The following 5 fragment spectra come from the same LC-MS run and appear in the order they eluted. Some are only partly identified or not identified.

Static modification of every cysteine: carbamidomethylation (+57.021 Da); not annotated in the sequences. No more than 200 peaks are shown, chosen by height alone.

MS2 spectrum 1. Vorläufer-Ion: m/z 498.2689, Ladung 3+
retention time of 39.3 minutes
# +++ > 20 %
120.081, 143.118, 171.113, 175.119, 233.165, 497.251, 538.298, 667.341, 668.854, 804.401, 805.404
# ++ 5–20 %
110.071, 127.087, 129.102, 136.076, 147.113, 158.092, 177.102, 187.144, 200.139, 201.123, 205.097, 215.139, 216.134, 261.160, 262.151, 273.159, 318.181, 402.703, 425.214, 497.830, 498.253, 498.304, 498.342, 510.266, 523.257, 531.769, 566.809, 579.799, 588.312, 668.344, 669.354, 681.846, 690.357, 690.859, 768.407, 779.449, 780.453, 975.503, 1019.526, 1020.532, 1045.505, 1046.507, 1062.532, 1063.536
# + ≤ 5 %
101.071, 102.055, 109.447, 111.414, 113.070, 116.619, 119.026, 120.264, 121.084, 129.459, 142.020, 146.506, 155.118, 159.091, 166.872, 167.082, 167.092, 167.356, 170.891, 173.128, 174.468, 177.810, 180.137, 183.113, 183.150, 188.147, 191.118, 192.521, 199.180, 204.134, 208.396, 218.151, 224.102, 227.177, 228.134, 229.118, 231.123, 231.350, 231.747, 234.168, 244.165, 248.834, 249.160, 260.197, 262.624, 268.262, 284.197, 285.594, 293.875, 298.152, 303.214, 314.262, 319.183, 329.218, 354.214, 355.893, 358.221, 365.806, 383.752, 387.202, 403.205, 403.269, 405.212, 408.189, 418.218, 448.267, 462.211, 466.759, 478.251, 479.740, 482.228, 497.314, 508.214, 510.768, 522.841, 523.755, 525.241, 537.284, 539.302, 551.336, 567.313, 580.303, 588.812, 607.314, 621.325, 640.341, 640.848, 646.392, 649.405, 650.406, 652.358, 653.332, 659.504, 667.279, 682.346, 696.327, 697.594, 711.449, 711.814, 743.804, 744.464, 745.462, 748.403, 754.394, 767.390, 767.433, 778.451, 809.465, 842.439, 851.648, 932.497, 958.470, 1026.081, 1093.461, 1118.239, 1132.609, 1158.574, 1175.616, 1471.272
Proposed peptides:
  (carb)-LGFISKHELYSR	0.90
  LGFISK(carb)HELYSR	0.10
Localization is not certain.
Modifications: carbamylation on the N-terminus | Error: +1.0 ppm | Explained intensity: 53%
Marked peaks (first sequence):
175.119  y1+
262.151  y2+
425.214  y3+
538.298  y4+
667.341  y5+
804.401  y6+
402.703  y6++
932.497  y7+
1019.526  y8+
510.266  y8++
1132.609  y9+
566.809  y9++
640.341  y10++
668.854  y11++
478.251  b8++
158.092  y1-NH3+
408.189  y3-NH3+
129.102  a1+
173.128  int. IS-CO
177.102  int. GF-CO
183.113  int. IS-H2O
201.123  int. IS
205.097  int. GF
216.134  int. SK
233.165  int. FI-CO
261.160  int. FI
318.181  int. GFI
329.218  int. ISK
405.212  int. GFIS
102.055  Imm-E
110.071  Imm-H
120.081  Imm-F
136.076  Imm-Y
121.084  Imm-F iso1
234.168  int. FI-CO iso1
319.183  int. GFI iso1
403.205  y6++ iso1
510.768  y8++ iso1
539.302  y4+ iso1
567.313  y9++ iso1
640.848  y10++ iso1
668.344  y5+ iso1
669.354  y11++ iso1
805.404  y6+ iso1
1020.532  y8+ iso1

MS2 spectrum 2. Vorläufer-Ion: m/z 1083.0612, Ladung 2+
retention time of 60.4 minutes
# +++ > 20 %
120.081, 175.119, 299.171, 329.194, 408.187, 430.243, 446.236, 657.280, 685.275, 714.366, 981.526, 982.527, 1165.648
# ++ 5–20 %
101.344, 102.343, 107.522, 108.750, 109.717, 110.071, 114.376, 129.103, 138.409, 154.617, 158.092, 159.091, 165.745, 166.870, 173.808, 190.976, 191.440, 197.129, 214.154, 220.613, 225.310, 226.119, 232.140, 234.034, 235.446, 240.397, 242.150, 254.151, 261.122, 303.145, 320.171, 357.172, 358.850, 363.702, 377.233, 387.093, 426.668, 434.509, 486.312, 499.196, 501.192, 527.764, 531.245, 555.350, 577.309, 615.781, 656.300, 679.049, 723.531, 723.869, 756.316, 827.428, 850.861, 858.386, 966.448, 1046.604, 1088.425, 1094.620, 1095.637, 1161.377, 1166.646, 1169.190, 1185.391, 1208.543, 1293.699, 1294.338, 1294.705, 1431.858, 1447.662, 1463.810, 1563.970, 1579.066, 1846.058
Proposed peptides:
  QLGCGWAVQALPGLHFTPGR	0.99
Modifications: only the fixed ones | Error: +3.6 ppm | Explained intensity: 47%
Marked peaks:
175.119  y1+
232.140  y2+
329.194  y3+
430.243  y4+
577.309  y5+
714.366  y6+
981.526  y9+
1094.620  y10+
1165.648  y11+
1293.699  y12+
1463.810  y14+
242.150  b2+
299.171  b3+
158.092  y1-NH3+
499.196  b5-NH3+
685.275  b6-NH3+
756.316  b7-NH3+
214.154  a2+
110.071  Imm-H
120.081  Imm-F
159.091  Imm-W
982.527  y9+ iso1
1166.646  y11+ iso1
1294.705  y12+ iso1

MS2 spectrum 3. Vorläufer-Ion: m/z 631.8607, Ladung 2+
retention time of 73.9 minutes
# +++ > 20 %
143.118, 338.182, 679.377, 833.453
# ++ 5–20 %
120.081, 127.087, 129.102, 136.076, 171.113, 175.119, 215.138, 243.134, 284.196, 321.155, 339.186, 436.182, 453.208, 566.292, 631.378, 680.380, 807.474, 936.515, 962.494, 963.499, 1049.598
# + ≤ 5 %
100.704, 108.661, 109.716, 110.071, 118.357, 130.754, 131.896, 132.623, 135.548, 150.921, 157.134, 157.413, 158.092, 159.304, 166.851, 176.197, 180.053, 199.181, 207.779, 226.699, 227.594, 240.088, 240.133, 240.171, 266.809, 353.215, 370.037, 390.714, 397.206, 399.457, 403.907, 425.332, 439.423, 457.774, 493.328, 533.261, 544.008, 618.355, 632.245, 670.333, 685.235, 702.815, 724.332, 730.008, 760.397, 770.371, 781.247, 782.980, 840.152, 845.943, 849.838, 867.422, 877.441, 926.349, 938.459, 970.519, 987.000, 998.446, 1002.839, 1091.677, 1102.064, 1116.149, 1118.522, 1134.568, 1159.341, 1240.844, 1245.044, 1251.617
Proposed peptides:
  (carb)-GLLEKLLDYR	0.99
Modifications: carbamylation on the N-terminus | Error: +3.0 ppm | Explained intensity: 40%
Marked peaks:
175.119  y1+
338.182  y2+
453.208  y3+
566.292  y4+
679.377  y5+
807.474  y6+
936.515  y7+
1049.598  y8+
158.092  y1-NH3+
321.155  y2-NH3+
436.182  y3-NH3+
136.076  Imm-Y
339.186  y2+ iso1
680.380  y5+ iso1

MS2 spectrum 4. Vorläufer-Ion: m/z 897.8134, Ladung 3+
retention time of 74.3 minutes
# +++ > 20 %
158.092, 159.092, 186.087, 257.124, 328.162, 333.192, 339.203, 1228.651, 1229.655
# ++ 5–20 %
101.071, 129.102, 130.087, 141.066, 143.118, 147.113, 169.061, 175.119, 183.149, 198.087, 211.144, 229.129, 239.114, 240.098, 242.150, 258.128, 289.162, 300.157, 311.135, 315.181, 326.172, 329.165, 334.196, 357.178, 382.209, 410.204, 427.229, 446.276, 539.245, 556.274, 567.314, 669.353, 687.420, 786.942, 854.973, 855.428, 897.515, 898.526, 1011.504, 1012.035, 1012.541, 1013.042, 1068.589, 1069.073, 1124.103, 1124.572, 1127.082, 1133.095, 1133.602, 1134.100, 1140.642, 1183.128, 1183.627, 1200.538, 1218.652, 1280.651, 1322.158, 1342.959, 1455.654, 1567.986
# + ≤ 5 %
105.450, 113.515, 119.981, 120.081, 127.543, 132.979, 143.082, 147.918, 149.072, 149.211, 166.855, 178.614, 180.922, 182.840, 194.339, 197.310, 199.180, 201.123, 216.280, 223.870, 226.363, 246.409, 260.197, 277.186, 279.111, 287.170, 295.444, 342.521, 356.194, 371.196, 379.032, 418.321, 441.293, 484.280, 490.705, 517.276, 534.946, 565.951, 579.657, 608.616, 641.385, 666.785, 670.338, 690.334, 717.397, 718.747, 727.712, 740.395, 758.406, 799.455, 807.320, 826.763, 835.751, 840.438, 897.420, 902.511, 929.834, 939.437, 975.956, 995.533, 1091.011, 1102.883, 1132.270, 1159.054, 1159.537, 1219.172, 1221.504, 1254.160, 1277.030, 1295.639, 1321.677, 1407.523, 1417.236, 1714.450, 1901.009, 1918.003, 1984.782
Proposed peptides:
  NAAAVELWQHFQRPLQDLQLWK	0.99
Modifications: none | Error: +3.8 ppm | Explained intensity: 57%
Marked peaks:
147.113  y1+
333.192  y2+
446.276  y3+
687.420  y5+
1140.642  y9+
854.973  y13++
1012.035  y15++
1068.589  y16++
1133.095  y17++
186.087  b2+
257.124  b3+
328.162  b4+
427.229  b5+
556.274  b6+
669.353  b7+
855.428  b8+
129.102  y1-H2O+
130.087  y1-NH3+
315.181  y2-H2O+
1124.103  y17-H2O++
169.061  b2-NH3+
239.114  b3-H2O+
240.098  b3-NH3+
311.135  b4-NH3+
410.204  b5-NH3+
539.245  b6-NH3+
158.092  a2+
229.129  a3+
143.082  int. AA
183.149  int. PL-CO
211.144  int. PL
242.150  int. LQ
300.157  int. AVE
339.203  int. PLQ
357.178  int. LQD
567.314  int. PLQDL
101.071  Imm-Q
120.081  Imm-F
159.092  Imm-W
258.128  b3+ iso1
329.165  b4+ iso1
334.196  y2+ iso1
1012.541  y15++ iso1
1013.042  y15++ iso2
1133.602  y17++ iso1
1134.100  y17++ iso2

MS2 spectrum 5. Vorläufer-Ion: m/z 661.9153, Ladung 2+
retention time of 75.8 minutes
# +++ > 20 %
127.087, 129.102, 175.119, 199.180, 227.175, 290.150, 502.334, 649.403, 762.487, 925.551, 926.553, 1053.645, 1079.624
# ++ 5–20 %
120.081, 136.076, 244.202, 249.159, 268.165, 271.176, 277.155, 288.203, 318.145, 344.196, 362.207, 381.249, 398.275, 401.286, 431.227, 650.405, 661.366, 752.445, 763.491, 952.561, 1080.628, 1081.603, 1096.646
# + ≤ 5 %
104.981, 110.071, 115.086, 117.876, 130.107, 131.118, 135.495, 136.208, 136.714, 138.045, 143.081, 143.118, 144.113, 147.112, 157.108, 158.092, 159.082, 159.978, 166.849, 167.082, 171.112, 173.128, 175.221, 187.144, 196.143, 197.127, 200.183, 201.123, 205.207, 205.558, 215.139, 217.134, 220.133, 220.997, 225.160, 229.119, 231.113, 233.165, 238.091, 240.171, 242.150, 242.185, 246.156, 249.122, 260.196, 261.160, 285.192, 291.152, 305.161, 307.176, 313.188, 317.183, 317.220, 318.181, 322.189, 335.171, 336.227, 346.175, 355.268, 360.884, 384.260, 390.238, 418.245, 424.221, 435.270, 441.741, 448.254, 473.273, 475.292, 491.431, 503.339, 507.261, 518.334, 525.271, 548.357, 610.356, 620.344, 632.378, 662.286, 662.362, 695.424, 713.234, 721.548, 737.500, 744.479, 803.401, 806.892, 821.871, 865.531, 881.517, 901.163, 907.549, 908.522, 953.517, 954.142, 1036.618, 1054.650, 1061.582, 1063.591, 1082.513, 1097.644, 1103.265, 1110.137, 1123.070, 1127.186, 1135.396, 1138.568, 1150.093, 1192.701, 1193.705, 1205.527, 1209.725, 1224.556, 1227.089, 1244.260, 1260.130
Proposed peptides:
  (carb)-LLKYLFTLIR	0.70
  LLK(carb)YLFTLIR	0.25
Localization is not certain.
Marked peaks (first sequence):
175.119  y1+
288.203  y2+
401.286  y3+
502.334  y4+
649.403  y5+
762.487  y6+
925.551  y7+
1053.645  y8+
398.275  b3+
157.108  y1-H2O+
158.092  y1-NH3+
271.176  y2-NH3+
384.260  y3-NH3+
632.378  y5-NH3+
744.479  y6-H2O+
908.522  y7-NH3+
1036.618  y8-NH3+
381.249  b3-NH3+
129.102  a1+
242.185  a2+
187.144  int. TL-CO
197.127  int. TL-H2O
199.180  int. LI-CO
215.139  int. TL
227.175  int. LI
231.113  int. FT-H2O
233.165  int. LF-CO
249.122  int. FT
249.159  int. YL-CO
261.160  int. LF
277.155  int. YL
344.196  int. LFT-H2O
362.207  int. LFT
424.221  int. YLF
475.292  int. LFTL
518.334  int. LKYL
525.271  int. YLFT
120.081  Imm-F
136.076  Imm-Y
130.107  a1+ iso1
200.183  int. LI-CO iso1
503.339  y4+ iso1
650.405  y5+ iso1
763.491  y6+ iso1
926.553  y7+ iso1
1054.650  y8+ iso1

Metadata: Origin (species): Homo sapiens. Recorded for this sample: clinical group: histologically normal; time: adult; material: CD4+ T cells; extract: SDS-PAGE gel protein fractionation; method: gel fractionation, LTQ Orbitrap Velos; fraction: 34. Digestion enzyme: trypsin. Fragmentation used: HCD.